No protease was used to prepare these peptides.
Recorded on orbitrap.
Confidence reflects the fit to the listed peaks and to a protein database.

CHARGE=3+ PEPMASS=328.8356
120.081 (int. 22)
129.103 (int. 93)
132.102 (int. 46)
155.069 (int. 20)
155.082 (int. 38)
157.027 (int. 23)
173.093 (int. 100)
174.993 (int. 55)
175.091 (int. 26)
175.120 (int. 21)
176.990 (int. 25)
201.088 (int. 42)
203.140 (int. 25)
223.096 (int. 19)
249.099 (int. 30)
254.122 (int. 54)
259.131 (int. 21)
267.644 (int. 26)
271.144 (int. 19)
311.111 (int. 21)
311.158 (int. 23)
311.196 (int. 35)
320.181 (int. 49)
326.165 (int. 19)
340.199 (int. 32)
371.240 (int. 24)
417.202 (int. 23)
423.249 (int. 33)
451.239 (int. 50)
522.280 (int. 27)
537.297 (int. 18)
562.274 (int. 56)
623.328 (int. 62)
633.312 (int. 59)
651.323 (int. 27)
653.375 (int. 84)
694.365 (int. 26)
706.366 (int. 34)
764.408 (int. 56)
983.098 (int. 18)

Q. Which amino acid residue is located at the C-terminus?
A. The residue is leucine or isoleucine (L/I).

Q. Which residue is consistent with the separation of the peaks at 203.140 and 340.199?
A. Spacing 137.059 -> histidine (H), residue mass 137.059.

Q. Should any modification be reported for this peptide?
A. No modifications to list.

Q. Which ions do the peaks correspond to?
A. 653.375 y6 | 764.408 y7-H2O | 132.102 y1 | 340.199 y3 | 175.091 a2 | 203.140 y2

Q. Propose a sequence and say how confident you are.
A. MAEGKQHAL (0.99)

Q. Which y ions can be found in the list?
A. y1, y2, y3 and y6.

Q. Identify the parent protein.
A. Malignant T-cell-amplified sequence 1 (MCTS1, Q9ULC4), residues 135 to 143.

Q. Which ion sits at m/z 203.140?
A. That's y2 at m/z 203.140, in other words the last 2 residues (AL), charge 1+.

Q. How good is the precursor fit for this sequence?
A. The error is -0.9 ppm, given a calculated m/z of 328.8359.